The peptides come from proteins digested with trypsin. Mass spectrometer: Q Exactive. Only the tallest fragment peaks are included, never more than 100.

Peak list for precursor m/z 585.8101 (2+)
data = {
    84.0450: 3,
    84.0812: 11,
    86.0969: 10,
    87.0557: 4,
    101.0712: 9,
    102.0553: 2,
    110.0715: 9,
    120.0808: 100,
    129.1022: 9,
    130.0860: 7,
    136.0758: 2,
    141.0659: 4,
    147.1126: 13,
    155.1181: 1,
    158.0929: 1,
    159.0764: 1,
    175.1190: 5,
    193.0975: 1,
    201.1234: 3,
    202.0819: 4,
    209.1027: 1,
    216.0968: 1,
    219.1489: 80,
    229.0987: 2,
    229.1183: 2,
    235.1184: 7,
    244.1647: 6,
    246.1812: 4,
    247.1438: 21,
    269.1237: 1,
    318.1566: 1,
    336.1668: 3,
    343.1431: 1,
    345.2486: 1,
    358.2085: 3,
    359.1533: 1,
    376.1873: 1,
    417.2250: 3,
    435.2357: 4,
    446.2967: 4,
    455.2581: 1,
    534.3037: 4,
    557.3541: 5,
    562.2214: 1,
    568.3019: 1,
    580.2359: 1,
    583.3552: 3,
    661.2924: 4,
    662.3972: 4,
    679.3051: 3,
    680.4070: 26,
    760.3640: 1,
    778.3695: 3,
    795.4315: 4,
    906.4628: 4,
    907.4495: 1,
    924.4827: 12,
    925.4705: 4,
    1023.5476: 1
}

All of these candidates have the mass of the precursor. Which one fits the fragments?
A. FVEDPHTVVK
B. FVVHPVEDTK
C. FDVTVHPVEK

A
The matched b and y ions number 11 for A, 4 for B and 2 for C.

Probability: 99%
Peak identities: [(147.1126, "y1+ +K"), (246.1812, "y2+ +V"), (345.2486, "y3+ +V"), (446.2967, "y4+ +T"), (583.3552, "y5+ +H"), (680.4070, "y6+ +P"), (795.4315, "y7+ +D"), (924.4827, "y8+ +E"), (1023.5476, "y9+ +V"), (247.1438, "b2+ +FV"), (376.1873, "b3+ +E"), (129.1022, "y1-H2O+"), (130.0860, "y1-NH3+"), (662.3972, "y6-H2O+"), (906.4628, "y8-H2O+"), (907.4495, "y8-NH3+"), (219.1489, "a2+"), (201.1234, "int. TV"), (229.1183, "int. VE"), (235.1184, "int. PH"), (318.1566, "int. PHT-H2O"), (336.1668, "int. PHT"), (435.2357, "int. PHTV"), (534.3037, "int. PHTVV"), (84.0450, "imm(E-H2O)"), (84.0812, "imm(K-NH3)"), (102.0553, "imm(E)"), (110.0715, "imm(H)"), (120.0808, "imm(F)")]